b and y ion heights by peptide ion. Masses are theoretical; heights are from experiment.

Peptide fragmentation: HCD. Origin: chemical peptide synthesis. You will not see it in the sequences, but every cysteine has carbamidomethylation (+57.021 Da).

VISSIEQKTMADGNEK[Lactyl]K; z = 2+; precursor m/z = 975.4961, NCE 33
(147.113, 46) "y1"|(213.160, 80) "b2"|(300.192, 19) "b3"|(347.229, 85) "y2"|(647.336, 100) "y5"|(762.363, 64) "y6"
(833.400, 44) "y7"|(1450.684, 22) "y12"

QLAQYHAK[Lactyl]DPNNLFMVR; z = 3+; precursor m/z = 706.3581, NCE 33
(175.119, 30) "y1"|(203.118, 1) "y3^2+"|(242.150, 9) "b2"|(274.187, 8) "y2"|(313.187, 11) "b3"|(333.194, 1) "y5^2+"
(405.228, 23) "y3"|(495.763, 11) "y8^2+"|(552.296, 62) "y4"|(564.278, 1) "b9^2+"|(604.309, 2) "b5"|(665.380, 28) "y5"
(757.383, 13) "y12^2+"|(779.423, 33) "y6"|(812.405, 11) "b7"|(838.914, 4) "y13^2+"|(893.466, 17) "y7"|(902.944, 1) "y14^2+"
(938.462, 19) "y15^2+"|(990.519, 100) "y8"|(995.004, 4) "y16^2+"|(1012.521, 5) "b8"|(1105.546, 20) "y9"|(1127.548, 3) "b9"
(1224.601, 1) "b10"|(1305.662, 15) "y10"|(1376.699, 17) "y11"|(1513.758, 4) "y12"

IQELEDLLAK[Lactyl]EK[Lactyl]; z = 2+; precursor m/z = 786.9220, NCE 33
(242.150, 100) "b2"|(348.177, 16) "y2"|(371.193, 98) "b3"|(548.293, 56) "y3"|(619.330, 61) "y4"|(728.346, 12) "b6"
(732.414, 34) "y5"|(845.498, 21) "y6"|(960.525, 24) "y7"|(1089.567, 39) "y8"|(1202.651, 33) "y9"|(1331.694, 78) "y10"

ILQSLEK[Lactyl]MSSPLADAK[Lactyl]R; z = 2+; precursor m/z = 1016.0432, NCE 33
(175.119, 20) "y1"|(227.175, 12) "b2"|(355.234, 11) "b3"|(442.266, 15) "b4"|(446.272, 39) "y3"|(561.299, 12) "y4"
(632.336, 9) "y5"|(745.420, 4) "y6"|(842.473, 59) "y7"|(929.505, 35) "y8"|(1016.537, 100) "y9"|(1147.578, 74) "y10"
(1347.694, 48) "y11"|(1476.736, 49) "y12"|(1589.820, 16) "y13"|(1676.852, 25) "y14"

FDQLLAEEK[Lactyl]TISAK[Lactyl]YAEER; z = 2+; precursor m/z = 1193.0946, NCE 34
(175.119, 100) "y1"|(304.162, 35) "y2"|(391.161, 73) "b3"|(433.204, 18) "y3"|(504.241, 51) "y4"|(504.245, 51) "b4"
(667.305, 24) "y5"|(867.421, 15) "y6"|(938.458, 31) "y7"|(1025.490, 41) "y8"|(1138.574, 25) "y9"|(1239.622, 47) "y10"
(1439.738, 20) "y11"|(1768.860, 19) "y14"

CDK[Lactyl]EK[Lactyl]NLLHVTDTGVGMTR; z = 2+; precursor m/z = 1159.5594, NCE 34
(175.119, 55) "y1"|(276.167, 12) "y2"|(464.229, 20) "y4"|(563.297, 9) "y5"|(620.318, 17) "y6"|(721.366, 100) "y7"
(836.393, 26) "y8"|(937.441, 68) "y9"|(1036.509, 67) "y10"|(1173.568, 87) "y11"|(1286.652, 40) "y12"|(1399.736, 17) "y13"
(1513.779, 20) "y14"